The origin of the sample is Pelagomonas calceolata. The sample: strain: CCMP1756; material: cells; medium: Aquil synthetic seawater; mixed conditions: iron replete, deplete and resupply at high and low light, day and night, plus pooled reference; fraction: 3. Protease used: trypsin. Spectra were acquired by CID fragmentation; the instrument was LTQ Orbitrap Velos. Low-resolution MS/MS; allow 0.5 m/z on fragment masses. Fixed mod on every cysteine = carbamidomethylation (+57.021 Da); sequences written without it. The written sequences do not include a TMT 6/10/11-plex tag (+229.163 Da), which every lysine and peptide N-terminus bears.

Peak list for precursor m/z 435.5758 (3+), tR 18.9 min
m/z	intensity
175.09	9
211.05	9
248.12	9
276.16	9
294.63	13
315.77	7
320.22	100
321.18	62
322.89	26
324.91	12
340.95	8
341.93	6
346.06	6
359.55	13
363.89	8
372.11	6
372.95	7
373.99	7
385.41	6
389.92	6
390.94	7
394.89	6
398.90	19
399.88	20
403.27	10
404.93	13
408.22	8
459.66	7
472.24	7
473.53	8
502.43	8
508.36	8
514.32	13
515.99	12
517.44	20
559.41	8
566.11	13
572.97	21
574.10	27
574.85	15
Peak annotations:
175.09 y1
294.63 b3++
373.99 b5++
472.24 y4
517.44 b8++
559.41 y5
566.11 b9++
Hits: {"SRDASSISPR": "99%"}
Bond coverage: 5 of 9 | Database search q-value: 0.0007 | Precursor neutral mass: 1303.706 Da | Order not fixed by the main ion series: S1-D3, A4-S5, I7-S8